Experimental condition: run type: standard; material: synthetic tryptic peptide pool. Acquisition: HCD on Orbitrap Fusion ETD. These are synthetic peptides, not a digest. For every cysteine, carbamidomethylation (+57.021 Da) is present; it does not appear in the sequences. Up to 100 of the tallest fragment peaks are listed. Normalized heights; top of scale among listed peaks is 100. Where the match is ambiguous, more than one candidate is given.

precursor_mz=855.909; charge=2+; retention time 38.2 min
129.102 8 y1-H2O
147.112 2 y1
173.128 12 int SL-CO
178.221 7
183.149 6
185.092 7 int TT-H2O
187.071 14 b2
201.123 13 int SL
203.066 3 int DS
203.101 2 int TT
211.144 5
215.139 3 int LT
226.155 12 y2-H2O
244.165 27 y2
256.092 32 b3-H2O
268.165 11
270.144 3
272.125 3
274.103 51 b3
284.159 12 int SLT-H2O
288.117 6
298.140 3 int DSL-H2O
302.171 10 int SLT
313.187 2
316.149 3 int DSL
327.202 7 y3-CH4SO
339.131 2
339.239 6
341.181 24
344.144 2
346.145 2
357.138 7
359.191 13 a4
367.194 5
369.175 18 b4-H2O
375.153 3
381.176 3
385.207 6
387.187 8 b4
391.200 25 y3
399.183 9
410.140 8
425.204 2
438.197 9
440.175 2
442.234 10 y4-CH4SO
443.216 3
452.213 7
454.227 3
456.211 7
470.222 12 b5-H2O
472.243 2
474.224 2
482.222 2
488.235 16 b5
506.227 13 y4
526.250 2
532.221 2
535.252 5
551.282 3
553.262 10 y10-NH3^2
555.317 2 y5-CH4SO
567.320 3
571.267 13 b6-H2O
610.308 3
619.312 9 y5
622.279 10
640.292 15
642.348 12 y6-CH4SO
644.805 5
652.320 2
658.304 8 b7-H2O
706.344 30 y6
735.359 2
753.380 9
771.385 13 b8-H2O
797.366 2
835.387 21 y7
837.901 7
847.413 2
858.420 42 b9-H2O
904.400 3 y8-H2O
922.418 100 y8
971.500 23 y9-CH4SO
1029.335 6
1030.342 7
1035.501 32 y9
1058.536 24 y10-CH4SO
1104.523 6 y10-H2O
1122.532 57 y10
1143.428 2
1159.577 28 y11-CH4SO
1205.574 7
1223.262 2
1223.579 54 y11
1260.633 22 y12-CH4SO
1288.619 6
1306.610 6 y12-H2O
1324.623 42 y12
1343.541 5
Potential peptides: {"ADSLTTSISESLDM(ox)PK": 0.99}
Formula: C70H119N17O30S
Monoisotopic mass: 1709.8029 Da
Intensity explained: 77%
Cleavages seen: 14 of 15
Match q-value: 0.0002